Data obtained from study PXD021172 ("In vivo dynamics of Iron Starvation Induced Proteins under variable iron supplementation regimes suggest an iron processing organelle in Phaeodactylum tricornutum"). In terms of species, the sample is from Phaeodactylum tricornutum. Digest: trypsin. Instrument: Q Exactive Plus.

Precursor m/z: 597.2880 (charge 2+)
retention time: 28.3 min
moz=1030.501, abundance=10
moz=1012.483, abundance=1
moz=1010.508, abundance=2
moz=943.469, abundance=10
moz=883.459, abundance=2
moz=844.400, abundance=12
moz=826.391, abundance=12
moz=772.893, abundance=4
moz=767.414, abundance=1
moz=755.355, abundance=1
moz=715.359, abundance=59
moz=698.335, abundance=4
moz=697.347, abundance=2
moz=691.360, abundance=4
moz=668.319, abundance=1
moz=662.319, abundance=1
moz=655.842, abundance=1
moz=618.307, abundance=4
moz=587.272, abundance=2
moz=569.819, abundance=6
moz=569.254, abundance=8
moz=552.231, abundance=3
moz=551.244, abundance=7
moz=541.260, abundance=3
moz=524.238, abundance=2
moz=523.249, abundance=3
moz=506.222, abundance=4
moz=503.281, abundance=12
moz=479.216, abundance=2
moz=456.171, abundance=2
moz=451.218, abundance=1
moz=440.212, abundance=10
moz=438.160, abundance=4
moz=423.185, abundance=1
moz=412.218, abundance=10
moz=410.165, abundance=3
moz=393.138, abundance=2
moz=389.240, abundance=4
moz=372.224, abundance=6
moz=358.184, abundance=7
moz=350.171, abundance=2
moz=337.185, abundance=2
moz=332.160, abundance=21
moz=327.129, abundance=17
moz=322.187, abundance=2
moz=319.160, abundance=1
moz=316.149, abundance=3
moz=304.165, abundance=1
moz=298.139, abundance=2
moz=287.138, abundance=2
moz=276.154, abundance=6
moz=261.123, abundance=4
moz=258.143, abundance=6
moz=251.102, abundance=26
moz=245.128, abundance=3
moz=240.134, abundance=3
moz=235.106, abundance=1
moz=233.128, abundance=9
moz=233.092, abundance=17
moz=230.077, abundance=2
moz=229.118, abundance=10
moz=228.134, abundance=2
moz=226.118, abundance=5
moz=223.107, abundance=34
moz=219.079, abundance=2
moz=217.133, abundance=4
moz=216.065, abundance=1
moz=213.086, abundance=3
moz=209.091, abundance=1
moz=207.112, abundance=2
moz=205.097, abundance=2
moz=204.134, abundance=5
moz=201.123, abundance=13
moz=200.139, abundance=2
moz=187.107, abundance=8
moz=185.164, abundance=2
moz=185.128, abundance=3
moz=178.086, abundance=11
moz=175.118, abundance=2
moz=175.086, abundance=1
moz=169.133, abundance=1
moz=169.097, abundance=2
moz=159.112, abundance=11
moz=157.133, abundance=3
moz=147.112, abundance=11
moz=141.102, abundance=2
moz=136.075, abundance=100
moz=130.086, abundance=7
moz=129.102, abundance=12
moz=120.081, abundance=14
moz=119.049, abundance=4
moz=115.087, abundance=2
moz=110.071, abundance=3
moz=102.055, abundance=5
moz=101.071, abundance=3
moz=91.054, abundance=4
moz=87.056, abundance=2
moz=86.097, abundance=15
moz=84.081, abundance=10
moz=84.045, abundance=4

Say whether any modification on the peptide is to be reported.
No reportable modification.

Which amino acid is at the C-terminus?
Lysine (K).

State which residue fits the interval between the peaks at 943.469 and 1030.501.
Here the gap is 87.032, a match for serine (S) with its residue mass of 87.032.

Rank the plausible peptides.
YSVEPDNIEK (confidence 0.99)

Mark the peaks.
- 147.112: y1
- 276.154: y2
- 389.240: y3
- 503.281: y4
- 618.307: y5
- 715.359: y6
- 358.184: y6^2
- 844.400: y7
- 943.469: y8
- 1030.501: y9
- 251.102: b2
- 350.171: b3
- 479.216: b4
- 129.102: y1-H2O
- 130.086: y1-NH3
- 258.143: y2-H2O
- 697.347: y6-H2O
- 698.335: y6-NH3
- 826.391: y7-H2O
- 1012.483: y9-H2O
- 233.092: b2-H2O
- 332.160: b3-H2O
- 223.107: a2
- 451.218: a4
- 159.112: internal-SV-CO
- 169.097: internal-SV-H2O
- 187.107: internal-SV
- 200.139: internal-NI-CO
- 201.123: internal-VE-CO
- 213.086: internal-PD
- 228.134: internal-NI
- 229.118: internal-VE
- 230.077: internal-DN
- 298.139: internal-SVE-H2O
- 316.149: internal-SVE
- 327.129: internal-PDN
- 440.212: internal-PDNI
- 456.171: internal-EPDN
- 569.254: internal-PDNIE
- 84.045: immonium E-H2O
- 84.081: immonium K-NH3
- 86.097: immonium L/I
- 87.056: immonium N
- 102.055: immonium E
- 136.075: immonium Y

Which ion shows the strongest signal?
You are looking at immonium Y at m/z 136.075, which corresponds to the immonium ion of tyrosine.

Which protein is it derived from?
Uncharacterized protein (PTTT1_LOCUS14919, A0A8J9T9T7), residues 4 to 13.

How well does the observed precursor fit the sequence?
The deviation from the calculated m/z of 597.2879 is +0.2 ppm.